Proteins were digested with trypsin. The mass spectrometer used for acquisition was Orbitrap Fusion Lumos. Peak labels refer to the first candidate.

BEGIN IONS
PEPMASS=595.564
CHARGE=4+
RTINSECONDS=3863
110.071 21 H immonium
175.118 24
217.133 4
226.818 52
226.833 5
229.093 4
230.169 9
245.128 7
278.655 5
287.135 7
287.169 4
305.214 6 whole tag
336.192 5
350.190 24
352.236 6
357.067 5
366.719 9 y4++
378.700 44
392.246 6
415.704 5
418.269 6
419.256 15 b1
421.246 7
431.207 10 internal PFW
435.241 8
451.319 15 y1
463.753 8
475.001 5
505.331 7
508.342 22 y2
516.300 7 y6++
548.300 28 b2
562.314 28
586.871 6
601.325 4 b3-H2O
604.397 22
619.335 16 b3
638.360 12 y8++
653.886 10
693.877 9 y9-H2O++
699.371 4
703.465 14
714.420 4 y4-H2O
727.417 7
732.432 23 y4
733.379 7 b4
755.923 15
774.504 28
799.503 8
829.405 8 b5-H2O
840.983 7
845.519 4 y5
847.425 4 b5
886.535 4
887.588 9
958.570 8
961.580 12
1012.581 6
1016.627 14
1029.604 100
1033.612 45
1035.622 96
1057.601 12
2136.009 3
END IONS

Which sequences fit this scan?
(+304.21)-NEANNQEPFWLHSGK(+304.21)
Conf.: confident, 99%
Alternatives: none found
Likely interfering peptide: (+304.21)-SIVVAIER [z=2] - y1 175.118, b2 505.331, b3 604.397, b4 703.465, b5 774.504, y7 799.503, b6 887.588, b7 1016.627